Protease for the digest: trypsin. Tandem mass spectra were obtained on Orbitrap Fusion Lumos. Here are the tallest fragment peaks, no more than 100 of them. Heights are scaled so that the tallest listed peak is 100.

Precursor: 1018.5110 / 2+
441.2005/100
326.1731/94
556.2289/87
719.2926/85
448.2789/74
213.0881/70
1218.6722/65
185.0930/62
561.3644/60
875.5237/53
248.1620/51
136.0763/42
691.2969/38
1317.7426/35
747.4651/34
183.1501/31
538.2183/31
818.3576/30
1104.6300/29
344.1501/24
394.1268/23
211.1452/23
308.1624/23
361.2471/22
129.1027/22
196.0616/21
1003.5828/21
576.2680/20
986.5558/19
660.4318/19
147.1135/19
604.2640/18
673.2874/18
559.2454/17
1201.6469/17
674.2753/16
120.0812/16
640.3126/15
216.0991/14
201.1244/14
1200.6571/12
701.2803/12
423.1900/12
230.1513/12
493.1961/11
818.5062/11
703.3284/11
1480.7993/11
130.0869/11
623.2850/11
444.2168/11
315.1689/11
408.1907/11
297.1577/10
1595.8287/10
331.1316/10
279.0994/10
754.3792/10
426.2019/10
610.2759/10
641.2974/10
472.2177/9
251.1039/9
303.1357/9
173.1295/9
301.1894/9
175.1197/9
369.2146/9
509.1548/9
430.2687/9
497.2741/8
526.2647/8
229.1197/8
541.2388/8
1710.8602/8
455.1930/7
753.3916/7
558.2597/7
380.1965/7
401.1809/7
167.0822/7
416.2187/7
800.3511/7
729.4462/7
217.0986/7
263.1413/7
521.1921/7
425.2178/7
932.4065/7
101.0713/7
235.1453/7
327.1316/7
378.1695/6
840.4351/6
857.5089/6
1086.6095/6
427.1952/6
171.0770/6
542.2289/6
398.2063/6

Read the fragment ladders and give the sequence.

Precursor m/z 1018.5110 at 2+ works out to 2035.007 Da neutral mass.

y ions: C-terminus first, starting mass water plus a proton (19.018):
y1 147.1135: +128.0957 = K
y2 248.1620: +101.0485 = T
y3 361.2471: +113.0851 = L/I
y4 448.2789: +87.0318 = S
y5 561.3644: +113.0855 = L/I
y6 660.4318: +99.0674 = V
y7 747.4651: +87.0333 = S
y8 818.5062: +71.0411 = A
y9 875.5237: +57.0175 = G
y10 1003.5828: +128.0591 = Q
y11 1104.6300: +101.0472 = T
y12 1218.6722: +114.0422 = N
y13 1317.7426: +99.0704 = V
y14 1480.7993: +163.0567 = Y
y15 1595.8287: +115.0294 = D
y16 1710.8602: +115.0315 = D
Gap from the last y ion to MH+: 325.15 = a gap, left open

The b ladder begins at 1.007 (a proton) and is read from the N-terminus:
b2 213.0881: +212.0808 = perhaps D + P (order unknown)
b3 326.1731: +113.0850 = L/I
b4 441.2005: +115.0274 = D
b5 556.2289: +115.0284 = D
b6 719.2926: +163.0637 = Y
b7 818.3576: +99.0650 = V
b8 932.4065: +114.0489 = N

These singly charged ions give only part of the sequence: <212.0808>LDDYVNTQGASVLSLTK. L = Leu or Ile.

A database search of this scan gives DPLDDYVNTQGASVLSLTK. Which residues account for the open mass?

212.0808 Da is DP, whose residues add up to 212.080.
Calculated mass 2035.011 Da; observed 2035.007 Da.

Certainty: 0.99
Assigned peaks:
mz,ion
441.2005,b4
326.1731,b3
556.2289,b5
719.2926,b6
448.2789,y4
213.0881,b2
1218.6722,y12
185.0930,a2
561.3644,y5
875.5237,y9
248.1620,y2
136.0763,immonium Y
691.2969,a6
1317.7426,y13
747.4651,y7
183.1501,internal PL-CO
538.2183,b5-H2O
818.3576,b7
1104.6300,y11
394.1268,internal DDY
211.1452,internal PL
308.1624,b3-H2O
361.2471,y3
129.1027,y1-H2O
1003.5828,y10
986.5558,y10-NH3
660.4318,y6
147.1135,y1
604.2640,internal PLDDY
1201.6469,y12-NH3
216.0991,internal NT
201.1244,internal LS
1200.6571,y12-H2O
701.2803,b6-H2O
423.1900,b4-H2O
230.1513,y2-H2O
493.1961,internal DDYV
818.5062,y8
703.3284,internal PLDDYV
1480.7993,y14
130.0869,y1-NH3
315.1689,internal VNT
297.1577,internal VNT-H2O
1595.8287,y15
279.0994,internal DY
251.1039,internal DY-CO
173.1295,internal LS-CO
430.2687,y4-H2O
229.1197,internal LD
1710.8602,y16
401.1809,internal NTQG
800.3511,b7-H2O
263.1413,internal YV
932.4065,b8
101.0713,immonium Q
235.1453,internal YV-CO
378.1695,internal DYV
857.5089,y9-H2O